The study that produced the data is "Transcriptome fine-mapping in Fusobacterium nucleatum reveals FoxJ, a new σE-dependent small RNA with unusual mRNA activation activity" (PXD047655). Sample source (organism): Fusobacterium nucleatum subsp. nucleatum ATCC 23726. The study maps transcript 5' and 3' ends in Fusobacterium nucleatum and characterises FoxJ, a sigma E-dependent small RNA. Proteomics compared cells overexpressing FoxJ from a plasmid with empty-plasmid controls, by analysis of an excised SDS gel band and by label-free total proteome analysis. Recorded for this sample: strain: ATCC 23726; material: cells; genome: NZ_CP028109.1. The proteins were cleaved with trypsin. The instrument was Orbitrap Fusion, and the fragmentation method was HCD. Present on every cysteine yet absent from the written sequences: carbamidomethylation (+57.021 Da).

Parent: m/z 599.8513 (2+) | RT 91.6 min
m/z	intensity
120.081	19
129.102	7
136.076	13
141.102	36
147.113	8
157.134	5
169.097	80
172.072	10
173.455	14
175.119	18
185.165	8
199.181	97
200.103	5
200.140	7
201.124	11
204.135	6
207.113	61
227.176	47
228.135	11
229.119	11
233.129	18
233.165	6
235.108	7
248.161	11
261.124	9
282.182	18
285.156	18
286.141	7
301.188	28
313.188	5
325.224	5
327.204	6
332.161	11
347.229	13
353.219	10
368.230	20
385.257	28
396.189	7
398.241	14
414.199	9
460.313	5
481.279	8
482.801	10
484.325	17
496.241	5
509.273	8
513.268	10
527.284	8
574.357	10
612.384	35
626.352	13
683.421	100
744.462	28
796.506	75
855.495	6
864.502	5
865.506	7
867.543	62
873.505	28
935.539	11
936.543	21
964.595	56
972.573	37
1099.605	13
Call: SFPAIAQVPLR - 0.99
Modified residues: none | Chemical formula: C56H91N15O14 | Precursor error: +0.9 ppm | Matched intensity: 43% | Bond coverage: 8 of 10 | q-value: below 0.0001 | Species: Fusobacterium nucleatum | Neutral mass: 1197.688 Da
Assigned peaks:
175.12 y1
385.26 y3
484.33 y4
612.38 y5
683.42 y6
796.51 y7
867.54 y8
964.60 y9
482.80 y9²⁺
235.11 b2
332.16 b3
368.23 y3-NH3
207.11 a2
282.18 internal-PAI
313.19 internal-IAQ
353.22 internal-PAIA
481.28 internal-PAIAQ
120.08 immonium F